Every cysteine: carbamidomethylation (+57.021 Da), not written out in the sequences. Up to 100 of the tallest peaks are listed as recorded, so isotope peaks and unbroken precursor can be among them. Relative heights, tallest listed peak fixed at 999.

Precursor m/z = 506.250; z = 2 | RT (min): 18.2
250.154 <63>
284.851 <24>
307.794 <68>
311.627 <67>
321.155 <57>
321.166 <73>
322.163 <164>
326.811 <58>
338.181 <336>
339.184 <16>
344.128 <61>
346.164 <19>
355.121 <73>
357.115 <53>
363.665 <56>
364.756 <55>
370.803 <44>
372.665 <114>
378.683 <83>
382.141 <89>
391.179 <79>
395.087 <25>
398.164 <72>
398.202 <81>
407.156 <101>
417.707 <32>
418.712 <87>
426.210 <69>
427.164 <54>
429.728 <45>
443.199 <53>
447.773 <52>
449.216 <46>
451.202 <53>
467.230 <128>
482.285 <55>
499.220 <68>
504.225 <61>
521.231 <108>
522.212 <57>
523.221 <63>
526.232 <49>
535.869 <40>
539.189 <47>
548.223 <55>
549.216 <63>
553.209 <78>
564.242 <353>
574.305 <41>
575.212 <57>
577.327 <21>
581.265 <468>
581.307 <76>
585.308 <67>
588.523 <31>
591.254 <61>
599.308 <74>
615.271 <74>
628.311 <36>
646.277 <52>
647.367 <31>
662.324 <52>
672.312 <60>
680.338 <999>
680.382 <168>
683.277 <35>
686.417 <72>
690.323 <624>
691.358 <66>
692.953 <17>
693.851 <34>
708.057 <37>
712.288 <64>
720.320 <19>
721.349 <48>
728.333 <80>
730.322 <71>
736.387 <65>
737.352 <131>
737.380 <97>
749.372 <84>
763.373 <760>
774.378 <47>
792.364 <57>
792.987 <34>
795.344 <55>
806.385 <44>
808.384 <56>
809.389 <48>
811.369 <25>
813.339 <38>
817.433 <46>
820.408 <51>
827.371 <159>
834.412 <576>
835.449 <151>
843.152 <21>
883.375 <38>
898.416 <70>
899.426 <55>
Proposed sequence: LAM[+15.9949]VNEYR (prob. 0.99)
Mods: oxidation on M3 | Intensity explained: 42% | Bond coverage: 6 of 7 | Residues whose order the peaks leave open: Y7-R8
Peak labels:
* 321.155 = y2-17
* 338.181 = y2
* 339.184 = y2 M+1
* 407.156 = int. NEY
* 449.216 = y3-18
* 467.230 = y3
* 564.242 = y4-17
* 581.265 = y4
* 662.324 = y5-18
* 680.338 = y5
* 763.373 = y6-64
* 827.371 = y6
* 834.412 = y7-64
* 898.416 = y7
* 899.426 = y7 M+1

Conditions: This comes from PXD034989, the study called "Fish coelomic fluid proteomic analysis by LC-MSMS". Protease for the digest: trypsin. MS instrument: timsTOF Pro.